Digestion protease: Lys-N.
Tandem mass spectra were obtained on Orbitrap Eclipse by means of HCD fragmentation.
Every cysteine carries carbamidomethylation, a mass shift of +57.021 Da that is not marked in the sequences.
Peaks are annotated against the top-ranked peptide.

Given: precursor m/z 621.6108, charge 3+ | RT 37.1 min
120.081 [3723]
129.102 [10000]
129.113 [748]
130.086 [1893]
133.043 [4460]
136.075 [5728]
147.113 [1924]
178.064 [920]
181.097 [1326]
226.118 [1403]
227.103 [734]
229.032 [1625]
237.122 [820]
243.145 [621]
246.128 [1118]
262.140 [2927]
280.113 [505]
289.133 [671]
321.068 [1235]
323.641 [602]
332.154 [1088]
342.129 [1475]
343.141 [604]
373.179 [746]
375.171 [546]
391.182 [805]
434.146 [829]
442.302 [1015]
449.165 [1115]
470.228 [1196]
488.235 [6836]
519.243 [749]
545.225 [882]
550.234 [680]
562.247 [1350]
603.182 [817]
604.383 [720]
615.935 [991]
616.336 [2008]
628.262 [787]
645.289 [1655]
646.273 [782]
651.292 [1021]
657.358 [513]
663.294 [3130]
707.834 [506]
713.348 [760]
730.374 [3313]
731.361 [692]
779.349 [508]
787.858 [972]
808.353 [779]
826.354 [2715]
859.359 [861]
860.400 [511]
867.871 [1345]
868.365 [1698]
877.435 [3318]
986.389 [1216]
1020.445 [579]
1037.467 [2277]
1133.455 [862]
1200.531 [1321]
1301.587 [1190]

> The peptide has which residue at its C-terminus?
Lysine, written K.

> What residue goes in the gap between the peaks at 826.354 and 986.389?
Gap: 160.035 | Match: cysteine (C) with carbamidomethylation | Residue mass: 160.031

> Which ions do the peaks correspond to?
147.113 y1 +K; 262.140 y2 +D; 391.182 y3 +E; 488.235 y4 +P; 616.336 y5 +K; 730.374 y6 +N; 877.435 y7 +F; 1037.467 y8 +C; 519.243 y8++; 1200.531 y9 +Y; 1301.587 y10 +T; 651.292 y10++; 707.834 y11++ +L; 787.858 y12++ +C; 867.871 y13++ +C; 289.133 b2 +KC; 449.165 b3 +C; 562.247 b4 +L; 663.294 b5 +T; 332.154 b5++; 826.354 b6 +Y; 986.389 b7 +C; 1133.455 b8 +F; 129.102 y1-H2O; 130.086 y1-NH3; 373.179 y3-H2O; 470.228 y4-H2O; 713.348 y6-NH3; 860.400 y7-NH3; 1020.445 y8-NH3; 779.349 y12-NH3++; 859.359 y13-NH3++; 545.225 b4-NH3; 645.289 b5-H2O; 646.273 b5-NH3; 323.641 b5-NH3++; 808.353 b6-H2O; 615.935 prec-NH3+++; 227.103 int PE; 243.145 int NK; 321.068 int CC; 342.129 int PED; 375.171 int CLT; 120.081 imm F; 133.043 imm C(cam); 136.075 imm Y; 868.365 y13++ iso1

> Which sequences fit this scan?
KCCLTYCFNKPEDK (confident)

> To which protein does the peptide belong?
Ubiquitin-ribosomal protein eS31 fusion protein (RPS27A, P62979), residues 143 to 156.

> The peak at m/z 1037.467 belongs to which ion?
The signal at m/z 1037.467 is annotated y8: the last 8 residues (CFNKPEDK), charge 1+.